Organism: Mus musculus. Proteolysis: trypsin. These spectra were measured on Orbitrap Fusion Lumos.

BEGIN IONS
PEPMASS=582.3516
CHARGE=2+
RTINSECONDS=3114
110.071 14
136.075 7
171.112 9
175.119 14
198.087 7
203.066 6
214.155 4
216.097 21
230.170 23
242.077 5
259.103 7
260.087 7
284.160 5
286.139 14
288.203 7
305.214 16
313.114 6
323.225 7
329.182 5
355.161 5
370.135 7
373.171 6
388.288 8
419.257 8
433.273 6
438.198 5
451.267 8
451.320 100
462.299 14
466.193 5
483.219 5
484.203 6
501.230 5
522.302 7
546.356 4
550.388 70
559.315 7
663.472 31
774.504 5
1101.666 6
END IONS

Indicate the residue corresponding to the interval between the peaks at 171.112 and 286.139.
The difference is 115.027, which corresponds to aspartate (D), residue mass 115.027.

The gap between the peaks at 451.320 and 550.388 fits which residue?
Observed difference: 99.068. Matching residue: valine (V). Residue mass: 99.068.

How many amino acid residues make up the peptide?
8 residues long.

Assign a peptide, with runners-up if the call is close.
1. LGDSQLVK(+304.21) (0.99)

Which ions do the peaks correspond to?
{"y1": 451.320, "y2": 550.388, "y3": 663.472, "int(SQ)": 216.097, "intact tag": 305.214, "b3": 286.139, "b2": 171.112, "int(SQ-H2O)": 198.087, "int(GDS)": 260.087, "b4": 373.171, "int(DS)": 203.066, "b5-NH3": 484.203, "y4-NH3": 774.504, "b4-H2O": 355.161, "b5": 501.230, "int(SQL)": 329.182, "int(GDS-H2O)": 242.077, "b5-H2O": 483.219}

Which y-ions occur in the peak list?
y1, y2 and y3.